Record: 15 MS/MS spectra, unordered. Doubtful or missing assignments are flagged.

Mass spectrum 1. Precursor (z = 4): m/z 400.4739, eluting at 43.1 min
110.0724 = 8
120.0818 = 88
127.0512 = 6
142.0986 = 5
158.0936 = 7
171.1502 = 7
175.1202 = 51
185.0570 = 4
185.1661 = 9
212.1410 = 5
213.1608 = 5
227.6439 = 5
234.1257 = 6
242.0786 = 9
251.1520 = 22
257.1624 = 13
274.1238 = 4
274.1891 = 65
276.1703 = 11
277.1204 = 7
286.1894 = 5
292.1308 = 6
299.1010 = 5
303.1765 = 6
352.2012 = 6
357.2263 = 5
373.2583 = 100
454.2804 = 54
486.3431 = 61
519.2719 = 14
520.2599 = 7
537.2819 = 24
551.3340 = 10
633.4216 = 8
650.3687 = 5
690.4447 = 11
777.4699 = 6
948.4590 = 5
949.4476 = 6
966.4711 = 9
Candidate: LHTANLGDSGFLVVR
ID confidence: confident
Runners-up: none
Protein: Protein phosphatase PTC7 homolog (PPTC7, Q8NI37) | Protein positions: 151-165 | Organism: Homo sapiens | Precursor neutral mass: 1597.866 Da
What each peak is: 110.0724 (imm H), 120.0818 (imm F), 158.0936 (y1-NH3), 175.1202 (y1), 185.1661 (int LV-CO), 213.1608 (int LV), 251.1520 (b2), 257.1624 (y2-NH3), 274.1891 (y2), 292.1308 (int SGF), 352.2012 (b3), 373.2583 (y3), 486.3431 (y4), 519.2719 (b5-H2O), 520.2599 (b5-NH3), 537.2819 (b5), 650.3687 (b6), 777.4699 (y7), 948.4590 (b10-H2O), 949.4476 (b10-NH3), 966.4711 (b10)

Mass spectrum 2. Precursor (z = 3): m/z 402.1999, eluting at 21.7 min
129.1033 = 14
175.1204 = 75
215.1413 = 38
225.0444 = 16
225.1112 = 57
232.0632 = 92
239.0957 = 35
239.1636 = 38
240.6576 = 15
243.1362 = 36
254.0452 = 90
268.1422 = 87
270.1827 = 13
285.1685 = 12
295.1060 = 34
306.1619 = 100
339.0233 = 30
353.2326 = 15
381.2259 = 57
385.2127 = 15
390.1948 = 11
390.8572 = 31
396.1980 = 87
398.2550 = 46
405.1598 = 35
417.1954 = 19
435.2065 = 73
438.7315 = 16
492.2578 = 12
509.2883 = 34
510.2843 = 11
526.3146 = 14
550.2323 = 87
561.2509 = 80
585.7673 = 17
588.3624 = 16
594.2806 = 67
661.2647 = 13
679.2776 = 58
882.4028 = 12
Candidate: QRLQEDEMR
ID confidence: confident
Runners-up: none
Protein: UBX domain-containing protein 1 (UBXN1, Q04323) | Protein positions: 136-144 | Organism: Homo sapiens | Precursor neutral mass: 1203.578 Da
What each peak is: 175.1204 (y1), 268.1422 (b2-NH3), 285.1685 (b2), 306.1619 (y2), 381.2259 (b3-NH3), 396.1980 (prec-H2O+++), 398.2550 (b3), 417.1954 (y3-H2O), 435.2065 (y3), 509.2883 (b4-NH3), 526.3146 (b4), 550.2323 (y4), 661.2647 (y5-H2O), 679.2776 (y5), 882.4028 (b7-NH3)

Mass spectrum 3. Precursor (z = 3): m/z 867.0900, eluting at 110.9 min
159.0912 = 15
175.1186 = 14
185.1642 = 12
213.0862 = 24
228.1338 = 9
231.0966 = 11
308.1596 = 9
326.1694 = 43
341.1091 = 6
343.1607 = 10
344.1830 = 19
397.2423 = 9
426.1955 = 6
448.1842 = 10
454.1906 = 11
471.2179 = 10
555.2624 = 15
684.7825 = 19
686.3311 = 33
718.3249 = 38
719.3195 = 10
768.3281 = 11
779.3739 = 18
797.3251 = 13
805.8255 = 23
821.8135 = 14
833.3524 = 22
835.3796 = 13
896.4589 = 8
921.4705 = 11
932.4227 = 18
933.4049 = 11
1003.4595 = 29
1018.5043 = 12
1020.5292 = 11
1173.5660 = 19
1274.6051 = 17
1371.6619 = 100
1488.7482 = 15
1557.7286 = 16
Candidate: ETLVQDNIQWPTGLAVDYHNER isolated at M+1
ID confidence: leaning
Runners-up: ETLVQ(deam)DNIQWPTGLAVDYHNER (doubtful)
Protein: Prolow-density lipoprotein receptor-related protein 1 (LRP1, Q07954) | Protein positions: 4037-4058 | Organism: Homo sapiens | Precursor neutral mass: 2598.248 Da (M+1 peak)
What each peak is (first sequence): 159.0912 (imm W), 175.1186 (y1), 213.0862 (b2-H2O), 228.1338 (int VQ), 231.0966 (b2), 326.1694 (b3-H2O), 343.1607 (int VQD), 344.1830 (b3), 471.2179 (int QDNI), 555.2624 (y4), 686.3311 (b6), 718.3249 (y5), 779.3739 (y13++), 833.3524 (y6), 932.4227 (y7), 1003.4595 (y8), 1173.5660 (y10), 1274.6051 (y11), 1371.6619 (y12), 1557.7286 (y13)

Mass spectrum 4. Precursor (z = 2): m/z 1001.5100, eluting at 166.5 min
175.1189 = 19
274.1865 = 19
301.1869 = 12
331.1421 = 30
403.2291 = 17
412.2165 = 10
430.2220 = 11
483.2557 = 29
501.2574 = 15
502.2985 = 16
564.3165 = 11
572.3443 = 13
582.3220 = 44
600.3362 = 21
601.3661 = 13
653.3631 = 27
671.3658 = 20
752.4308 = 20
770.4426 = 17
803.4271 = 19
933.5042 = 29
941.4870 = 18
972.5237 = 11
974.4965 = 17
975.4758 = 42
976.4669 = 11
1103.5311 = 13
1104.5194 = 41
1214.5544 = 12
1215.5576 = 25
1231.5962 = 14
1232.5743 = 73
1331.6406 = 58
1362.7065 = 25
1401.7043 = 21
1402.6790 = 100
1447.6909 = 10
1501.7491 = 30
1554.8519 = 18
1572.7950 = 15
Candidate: GTGLTAVAVQEGN(deam)SDVVEVR
ID confidence: confident
Runners-up: none
Protein: Sushi domain-containing protein 2 (SUSD2, Q9UGT4) | Protein positions: 500-519 | Organism: Homo sapiens | Precursor neutral mass: 2001.005 Da
What each peak is: 175.1189 (y1), 274.1865 (y2), 403.2291 (y3), 412.2165 (b5-H2O), 430.2220 (b5), 483.2557 (b6-H2O), 502.2985 (y4), 572.3443 (a7), 582.3220 (b7-H2O), 600.3362 (b7), 601.3661 (y5), 653.3631 (b8-H2O), 671.3658 (b8), 752.4308 (b9-H2O), 770.4426 (b9), 803.4271 (y7), 975.4758 (y9), 1104.5194 (y10), 1214.5544 (y11-H2O), 1215.5576 (y11-NH3), 1232.5743 (y11), 1331.6406 (y12), 1402.6790 (y13), 1501.7491 (y14), 1572.7950 (y15)

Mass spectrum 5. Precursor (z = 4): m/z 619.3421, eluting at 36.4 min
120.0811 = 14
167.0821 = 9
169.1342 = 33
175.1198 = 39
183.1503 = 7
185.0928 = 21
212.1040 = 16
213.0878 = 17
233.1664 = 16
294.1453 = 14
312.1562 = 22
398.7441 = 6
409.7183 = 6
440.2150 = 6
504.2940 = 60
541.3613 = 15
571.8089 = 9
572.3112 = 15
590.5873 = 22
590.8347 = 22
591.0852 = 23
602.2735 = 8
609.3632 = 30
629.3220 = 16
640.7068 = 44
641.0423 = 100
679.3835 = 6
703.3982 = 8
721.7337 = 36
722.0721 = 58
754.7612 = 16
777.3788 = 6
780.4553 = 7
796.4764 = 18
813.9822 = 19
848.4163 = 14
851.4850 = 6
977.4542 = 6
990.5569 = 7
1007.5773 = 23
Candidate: DPVQDHRPLAQPLPNPSAPLRR
ID confidence: fairly confident
Runners-up: none
Protein: Katanin p80 WD40 repeat-containing subunit B1 (KATNB1, Q9BVA0) | Protein positions: 314-335 | Organism: Homo sapiens | Precursor neutral mass: 2473.339 Da
What each peak is: 175.1198 (y1), 185.0928 (a2), 212.1040 (int PN), 213.0878 (b2), 294.1453 (b3-H2O), 312.1562 (b3), 398.7441 (y7++), 440.2150 (b4), 504.2940 (y9++), 541.3613 (y4), 590.5873 (y21++++), 590.8347 (y21++++ 13C), 591.0852 (y21++++ 13C2), 609.3632 (y11++), 629.3220 (b11++), 640.7068 (y17+++), 641.0423 (y17+++ 13C), 721.7337 (y19+++), 722.0721 (y19+++ 13C), 754.7612 (y20+++), 796.4764 (y7), 813.9822 (y15++), 990.5569 (y9-NH3), 1007.5773 (y9)

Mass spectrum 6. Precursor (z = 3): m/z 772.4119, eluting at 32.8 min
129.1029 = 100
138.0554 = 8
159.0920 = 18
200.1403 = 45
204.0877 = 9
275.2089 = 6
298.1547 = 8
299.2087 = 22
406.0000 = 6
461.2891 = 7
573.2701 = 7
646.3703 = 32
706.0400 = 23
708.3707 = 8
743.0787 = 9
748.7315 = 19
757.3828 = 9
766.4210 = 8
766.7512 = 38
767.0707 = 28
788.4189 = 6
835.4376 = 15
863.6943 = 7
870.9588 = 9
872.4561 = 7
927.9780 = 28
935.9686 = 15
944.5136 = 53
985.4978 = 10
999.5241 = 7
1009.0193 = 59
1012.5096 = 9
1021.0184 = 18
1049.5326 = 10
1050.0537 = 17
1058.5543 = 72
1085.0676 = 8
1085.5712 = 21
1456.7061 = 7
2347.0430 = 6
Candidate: AKVEFNIRKPNEGADGQWKK
ID confidence: fairly confident
Runners-up: none
Protein: SERPINE1 mRNA-binding protein 1 (SERBP1, Q8NC51) | Protein positions: 302-321 | Organism: Homo sapiens | Precursor neutral mass: 2314.214 Da
What each peak is: 129.1029 (y1-H2O), 159.0920 (imm W), 200.1403 (b2), 275.2089 (y2), 299.2087 (b3), 461.2891 (y3), 646.3703 (y5), 706.0400 (y18+++), 748.7315 (y19+++), 835.4376 (b15++), 870.9588 (y15++), 927.9780 (b17++), 1009.0193 (y17++), 1012.5096 (b18-NH3++), 1021.0184 (b18++), 1058.5543 (y18++), 1085.0676 (b19++)

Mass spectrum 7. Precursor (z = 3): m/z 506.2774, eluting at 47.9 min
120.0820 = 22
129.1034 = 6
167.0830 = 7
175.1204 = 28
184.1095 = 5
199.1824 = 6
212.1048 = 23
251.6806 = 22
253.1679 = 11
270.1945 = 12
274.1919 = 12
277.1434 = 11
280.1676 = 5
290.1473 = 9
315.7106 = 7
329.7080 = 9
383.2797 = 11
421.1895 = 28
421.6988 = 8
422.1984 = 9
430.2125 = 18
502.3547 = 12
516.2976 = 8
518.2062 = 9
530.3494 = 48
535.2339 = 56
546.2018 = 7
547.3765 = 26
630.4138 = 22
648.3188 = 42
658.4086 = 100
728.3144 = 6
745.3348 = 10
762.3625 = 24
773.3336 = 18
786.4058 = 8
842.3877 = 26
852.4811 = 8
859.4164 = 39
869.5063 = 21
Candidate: IRLFQPNLNMDR
ID confidence: confident
Runners-up: none
Protein: Branched-chain-amino-acid aminotransferase, cytosolic (BCAT1, P54687) | Protein positions: 108-119 | Organism: Homo sapiens | Precursor neutral mass: 1515.810 Da
What each peak is: 120.0820 (imm F), 175.1204 (y1), 184.1095 (int PN-CO), 212.1048 (int PN), 253.1679 (b2-NH3), 270.1945 (b2), 290.1473 (y2), 329.7080 (b5++), 383.2797 (b3), 421.1895 (y3), 421.6988 (y7-NH3++), 430.2125 (y7++), 502.3547 (a4), 518.2062 (y4-NH3), 530.3494 (b4), 535.2339 (y4), 630.4138 (a5), 648.3188 (y5), 658.4086 (b5), 745.3348 (y6-NH3), 762.3625 (y6), 842.3877 (y7-NH3), 852.4811 (b7-NH3), 859.4164 (y7), 869.5063 (b7)

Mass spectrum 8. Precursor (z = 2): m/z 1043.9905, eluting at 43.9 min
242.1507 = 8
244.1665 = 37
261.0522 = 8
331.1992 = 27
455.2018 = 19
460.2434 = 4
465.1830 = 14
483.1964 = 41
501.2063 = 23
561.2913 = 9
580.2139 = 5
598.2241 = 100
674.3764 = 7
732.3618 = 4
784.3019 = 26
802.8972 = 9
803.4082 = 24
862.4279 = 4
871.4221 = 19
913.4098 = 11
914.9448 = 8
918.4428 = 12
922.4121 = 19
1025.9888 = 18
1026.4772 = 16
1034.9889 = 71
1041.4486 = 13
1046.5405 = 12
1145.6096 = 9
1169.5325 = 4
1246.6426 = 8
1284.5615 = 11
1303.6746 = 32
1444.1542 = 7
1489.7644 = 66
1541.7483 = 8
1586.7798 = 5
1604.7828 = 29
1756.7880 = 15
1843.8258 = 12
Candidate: GGSGSHN(deam)WGTVKDELTESPK
ID confidence: confident
Runners-up: none
Protein: SERPINE1 mRNA-binding protein 1 (SERBP1, Q8NC51) | Protein positions: 217-236 | Organism: Homo sapiens | Precursor neutral mass: 2085.966 Da
What each peak is: 244.1665 (y2), 331.1992 (y3), 455.2018 (a6), 460.2434 (y4), 465.1830 (b6-H2O), 483.1964 (b6), 561.2913 (y5), 580.2139 (b7-H2O), 598.2241 (b7), 674.3764 (y6), 784.3019 (b8), 802.8972 (y14++), 803.4082 (y7), 862.4279 (y15-H2O++), 871.4221 (y15++), 913.4098 (b18-H2O++), 914.9448 (y16++), 918.4428 (y8), 922.4121 (b18++), 1034.9889 (prec-H2O++), 1041.4486 (b11), 1046.5405 (y9), 1145.6096 (y10), 1169.5325 (b12), 1246.6426 (y11), 1284.5615 (b13), 1303.6746 (y12), 1489.7644 (y13), 1586.7798 (y14-H2O), 1604.7828 (y14), 1756.7880 (b17), 1843.8258 (b18)

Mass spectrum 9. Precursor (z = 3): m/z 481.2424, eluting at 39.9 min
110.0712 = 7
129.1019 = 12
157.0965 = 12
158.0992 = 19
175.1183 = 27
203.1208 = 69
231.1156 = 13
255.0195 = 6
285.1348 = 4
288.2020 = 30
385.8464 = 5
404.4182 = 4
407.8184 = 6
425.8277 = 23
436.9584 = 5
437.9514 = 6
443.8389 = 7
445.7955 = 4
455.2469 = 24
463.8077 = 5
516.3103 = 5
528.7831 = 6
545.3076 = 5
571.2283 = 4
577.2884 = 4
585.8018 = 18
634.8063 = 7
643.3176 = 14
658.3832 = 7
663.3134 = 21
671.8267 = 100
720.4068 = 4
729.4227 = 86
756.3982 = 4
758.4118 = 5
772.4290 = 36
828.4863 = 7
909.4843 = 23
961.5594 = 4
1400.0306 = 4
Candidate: VGN(deam)NFHNLQEIR
ID confidence: fairly confident
Runners-up: none
Protein: Anaphase-promoting complex subunit 10 (ANAPC10, Q9UM13) | Protein positions: 98-109 | Organism: Homo sapiens | Precursor neutral mass: 1440.705 Da
What each peak is: 110.0712 (imm H), 129.1019 (a2), 157.0965 (b2), 175.1183 (y1), 285.1348 (int FH), 288.2020 (y2), 455.2469 (y7++), 528.7831 (y8++), 545.3076 (y4), 577.2884 (y9-NH3++), 585.8018 (y9++), 634.8063 (y10-NH3++), 643.3176 (y10++), 658.3832 (y5), 663.3134 (y11-NH3++), 671.8267 (y11++), 772.4290 (y6), 909.4843 (y7)

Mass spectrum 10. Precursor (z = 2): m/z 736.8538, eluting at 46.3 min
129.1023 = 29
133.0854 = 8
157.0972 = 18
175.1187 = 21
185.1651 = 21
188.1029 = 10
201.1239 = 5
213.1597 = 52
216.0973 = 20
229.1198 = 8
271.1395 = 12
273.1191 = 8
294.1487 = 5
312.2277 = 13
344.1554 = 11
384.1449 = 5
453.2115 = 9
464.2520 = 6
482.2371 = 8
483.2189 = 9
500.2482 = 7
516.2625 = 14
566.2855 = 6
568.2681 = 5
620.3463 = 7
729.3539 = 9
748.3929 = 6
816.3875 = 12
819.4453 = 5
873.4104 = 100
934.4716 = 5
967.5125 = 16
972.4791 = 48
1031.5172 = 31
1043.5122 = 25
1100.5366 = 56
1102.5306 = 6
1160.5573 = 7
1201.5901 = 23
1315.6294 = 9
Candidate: GVNTGAVGSYIYDR isolated at M+1
ID confidence: fairly confident
Runners-up: none
Protein: Cysteine-rich protein 2 (CRIP2, P52943) | Protein positions: 187-200 | Organism: Homo sapiens | Precursor neutral mass: 1471.693 Da (M+1 peak)
What each peak is: 129.1023 (a2), 157.0972 (b2), 175.1187 (y1), 188.1029 (int NT-CO), 216.0973 (int NT), 271.1395 (b3), 273.1191 (y2-NH3), 344.1554 (int NTGA), 453.2115 (y3), 482.2371 (b6-H2O), 483.2189 (b6-NH3), 500.2482 (b6), 729.3539 (y5), 816.3875 (y6), 873.4104 (y7), 972.4791 (y8), 1043.5122 (y9), 1100.5366 (y10), 1201.5901 (y11), 1315.6294 (y12)

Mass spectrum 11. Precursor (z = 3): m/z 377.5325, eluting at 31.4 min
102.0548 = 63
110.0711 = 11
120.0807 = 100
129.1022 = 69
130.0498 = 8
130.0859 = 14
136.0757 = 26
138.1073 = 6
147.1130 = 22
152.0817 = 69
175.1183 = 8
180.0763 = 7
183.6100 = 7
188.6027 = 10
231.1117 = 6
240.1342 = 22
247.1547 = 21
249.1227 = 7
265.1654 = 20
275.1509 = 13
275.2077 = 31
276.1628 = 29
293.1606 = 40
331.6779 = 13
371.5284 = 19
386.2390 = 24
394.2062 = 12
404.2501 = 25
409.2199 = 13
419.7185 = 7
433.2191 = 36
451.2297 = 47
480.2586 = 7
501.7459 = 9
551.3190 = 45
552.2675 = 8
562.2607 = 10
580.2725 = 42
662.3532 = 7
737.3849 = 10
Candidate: (ac)-HLTGEFEKK
ID confidence: confident
Runners-up: none
Protein: GTP-binding nuclear protein Ran (RAN, P62826) | Protein positions: 30-38 | Organism: Homo sapiens | Precursor neutral mass: 1129.576 Da
What each peak is: 102.0548 (imm E), 110.0711 (imm H), 120.0807 (imm F), 129.1022 (y1-H2O), 130.0859 (y1-NH3), 138.1073 (y2++), 147.1130 (y1), 152.0817 (a1), 180.0763 (b1), 188.6027 (b3-H2O++), 265.1654 (a2), 275.1509 (b2-H2O), 275.2077 (y2), 276.1628 (y4++), 293.1606 (b2), 331.6779 (y5-H2O++), 371.5284 (prec-H2O+++), 386.2390 (y3-H2O), 394.2062 (b3), 404.2501 (y3), 419.7185 (y7++), 433.2191 (b4-H2O), 451.2297 (b4), 551.3190 (y4), 562.2607 (b5-H2O), 580.2725 (b5), 662.3532 (y5-H2O), 737.3849 (y6)

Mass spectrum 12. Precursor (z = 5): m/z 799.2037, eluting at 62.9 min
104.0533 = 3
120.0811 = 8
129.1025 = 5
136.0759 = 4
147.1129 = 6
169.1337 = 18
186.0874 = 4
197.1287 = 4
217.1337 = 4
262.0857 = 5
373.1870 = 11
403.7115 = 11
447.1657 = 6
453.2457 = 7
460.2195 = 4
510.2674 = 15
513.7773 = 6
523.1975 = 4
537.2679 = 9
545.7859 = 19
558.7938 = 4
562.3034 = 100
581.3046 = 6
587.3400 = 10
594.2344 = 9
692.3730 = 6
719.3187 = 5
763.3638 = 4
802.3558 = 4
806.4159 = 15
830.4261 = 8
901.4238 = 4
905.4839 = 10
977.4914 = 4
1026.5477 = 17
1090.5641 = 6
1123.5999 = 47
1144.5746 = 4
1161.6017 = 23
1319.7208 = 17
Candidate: PLHSSGINVNAAPFQSM(ox)QTVFNMNAPVPPVNEPETLK
ID confidence: tentative
Runners-up: PLHSSGINVNAAPFQSMQTVFNM(ox)NAPVPPVNEPETLK (tentative)
Protein: Caprin-1 (CAPRIN1, Q14444) | Protein positions: 500-536 | Organism: Homo sapiens | Precursor neutral mass: 3990.982 Da
What each peak is (first sequence): 104.0533 (imm M), 120.0811 (imm F), 129.1025 (y1-H2O), 147.1129 (y1), 169.1337 (int PV-CO), 186.0874 (int NA), 197.1287 (int PV), 373.1870 (int PFQ), 403.7115 (b8++), 453.2457 (b9++), 460.2195 (int PFQS), 510.2674 (b10++), 513.7773 (y9++), 537.2679 (b11-NH3++), 545.7859 (b11++), 562.3034 (y10++), 581.3046 (b12++), 587.3400 (y5), 692.3730 (b7), 806.4159 (b8), 830.4261 (y7), 905.4839 (b9), 1026.5477 (y9), 1090.5641 (b11), 1123.5999 (y10), 1144.5746 (b12-NH3), 1161.6017 (b12), 1319.7208 (y12)

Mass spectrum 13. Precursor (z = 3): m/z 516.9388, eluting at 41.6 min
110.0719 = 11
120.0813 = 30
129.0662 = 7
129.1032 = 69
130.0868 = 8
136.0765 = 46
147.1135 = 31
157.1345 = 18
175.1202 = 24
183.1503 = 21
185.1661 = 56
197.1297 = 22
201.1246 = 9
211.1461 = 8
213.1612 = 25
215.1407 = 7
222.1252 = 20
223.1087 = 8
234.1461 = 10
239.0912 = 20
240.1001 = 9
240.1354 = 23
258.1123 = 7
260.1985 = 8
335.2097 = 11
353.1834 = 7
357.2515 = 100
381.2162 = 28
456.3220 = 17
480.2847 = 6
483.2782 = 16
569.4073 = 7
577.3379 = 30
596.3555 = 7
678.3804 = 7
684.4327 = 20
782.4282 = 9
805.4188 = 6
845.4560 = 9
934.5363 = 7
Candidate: EKEN(deam)LSYDLVPLK
ID confidence: leaning
Runners-up: EKENLSYDLVPLK isolated at M+1 (doubtful)
Protein: Heat shock protein 105 kDa (HSPH1, Q92598) | Protein positions: 83-95 | Organism: Homo sapiens | Precursor neutral mass: 1547.795 Da
What each peak is (first sequence): 129.1032 (y1-H2O), 130.0868 (y1-NH3), 136.0765 (imm Y), 147.1135 (y1), 240.1354 (b2-H2O), 260.1985 (y2), 357.2515 (y3), 456.3220 (y4), 569.4073 (y5), 684.4327 (y6), 934.5363 (y8)

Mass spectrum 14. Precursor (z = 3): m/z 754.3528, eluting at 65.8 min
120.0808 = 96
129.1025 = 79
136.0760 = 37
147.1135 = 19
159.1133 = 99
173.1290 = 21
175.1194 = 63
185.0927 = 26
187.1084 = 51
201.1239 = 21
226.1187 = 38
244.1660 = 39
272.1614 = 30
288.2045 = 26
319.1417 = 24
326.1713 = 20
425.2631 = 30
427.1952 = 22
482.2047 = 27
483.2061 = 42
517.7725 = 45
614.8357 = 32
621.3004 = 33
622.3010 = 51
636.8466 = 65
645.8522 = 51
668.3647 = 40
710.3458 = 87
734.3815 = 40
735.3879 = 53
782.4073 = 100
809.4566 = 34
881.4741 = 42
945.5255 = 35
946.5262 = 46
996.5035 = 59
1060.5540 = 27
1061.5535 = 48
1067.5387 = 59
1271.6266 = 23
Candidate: SVSPQNSDSSGFADVNGWHLR isolated at M+1
ID confidence: fairly confident
Runners-up: none
Protein: DnaJ homolog subfamily C member 12 (DNAJC12, Q9UKB3) | Protein positions: 158-178 | Organism: Homo sapiens | Precursor neutral mass: 2260.037 Da (M+1 peak)
What each peak is: 120.0808 (imm F), 159.1133 (a2), 175.1194 (y1), 187.1084 (b2), 288.2045 (y2), 326.1713 (y5-NH3++), 425.2631 (y3), 427.1952 (int SPQN), 668.3647 (y5), 782.4073 (y6), 881.4741 (y7), 996.5035 (y8), 1067.5387 (y9), 1271.6266 (y11)

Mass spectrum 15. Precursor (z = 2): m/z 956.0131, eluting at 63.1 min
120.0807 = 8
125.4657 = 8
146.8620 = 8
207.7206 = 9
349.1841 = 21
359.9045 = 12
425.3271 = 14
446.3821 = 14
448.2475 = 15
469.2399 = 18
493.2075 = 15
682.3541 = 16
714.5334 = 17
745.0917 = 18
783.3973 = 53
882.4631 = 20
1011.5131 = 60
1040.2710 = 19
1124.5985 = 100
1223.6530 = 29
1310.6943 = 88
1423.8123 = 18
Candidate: LSQTGLSVIEVTSFVSSR isolated at M+1
ID confidence: fairly confident
Runners-up: none
Protein: 3-hydroxy-3-methylglutaryl-CoA lyase, cytoplasmic (HMGCLL1, Q8TB92) | Protein positions: 108-125 | Organism: Homo sapiens | Precursor neutral mass: 1910.012 Da (M+1 peak)
What each peak is: 120.0807 (imm F), 349.1841 (y3), 448.2475 (y4), 469.2399 (b5-H2O), 682.3541 (y6), 783.3973 (y7), 882.4631 (y8), 1011.5131 (y9), 1124.5985 (y10), 1223.6530 (y11), 1310.6943 (y12)

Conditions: Taxonomy: Homo sapiens. Proteolysis was carried out with trypsin. The method of fragmentation was HCD.